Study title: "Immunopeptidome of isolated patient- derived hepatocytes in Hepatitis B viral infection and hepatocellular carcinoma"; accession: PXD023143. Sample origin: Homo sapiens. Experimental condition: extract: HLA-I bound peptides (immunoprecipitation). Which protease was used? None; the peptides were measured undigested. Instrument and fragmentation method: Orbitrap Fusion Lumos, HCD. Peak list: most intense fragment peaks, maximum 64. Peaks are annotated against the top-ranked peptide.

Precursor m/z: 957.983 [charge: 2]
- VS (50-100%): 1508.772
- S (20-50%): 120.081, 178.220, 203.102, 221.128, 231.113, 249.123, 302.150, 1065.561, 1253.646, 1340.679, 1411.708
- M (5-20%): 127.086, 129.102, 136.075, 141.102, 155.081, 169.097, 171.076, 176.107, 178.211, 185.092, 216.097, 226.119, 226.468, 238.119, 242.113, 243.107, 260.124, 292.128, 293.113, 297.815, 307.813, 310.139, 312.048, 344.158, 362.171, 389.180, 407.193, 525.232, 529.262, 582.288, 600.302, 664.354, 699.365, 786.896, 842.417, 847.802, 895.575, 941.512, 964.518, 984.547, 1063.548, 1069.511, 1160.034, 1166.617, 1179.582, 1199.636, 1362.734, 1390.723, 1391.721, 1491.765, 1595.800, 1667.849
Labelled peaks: 310.139: y2 +QY; 525.232: y4 +TN; 964.518: y8; 1065.561: y9 +T; 1166.617: y10 +T; 1253.646: y11 +S; 1340.679: y12 +S; 1411.708: y13 +A; 1508.772: y14 +P; 1595.800: y15 +S; 249.123: b2 +FT; 407.193: b4 +AS; 1390.723: b14; 1491.765: b15 +T; 292.128: y2-18; 293.113: y2-17; 231.113: b2-18; 302.150: b3-18; 389.180: b4-18; 221.128: a2; 1362.734: a14; 141.102: internal-PA-28; 169.097: internal-PA; 185.092: internal-SP; 203.102: internal-TT; 216.097: internal-TN; 242.113: internal-TAS-18; 243.107: internal-NQ; 260.124: internal-TAS; 344.158: internal-TNQ; 120.081: imm F; 136.075: imm Y; 1391.721: b14 M+1
Best hit: FTASPASSTTARVITNQY (0.99)
Chemical formula: C83H131N23O29; Calculated monoisotopic mass: 1913.9483 Da; Matched intensity: 66%; Backbone bonds with an ion: 12 of 17; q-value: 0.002; Protein: PDZ and LIM domain protein 1 (PDLIM1, O00151); Protein positions: 127-144; Order not fixed by the main ion series: F1-T2, A11-I14, Q17-Y18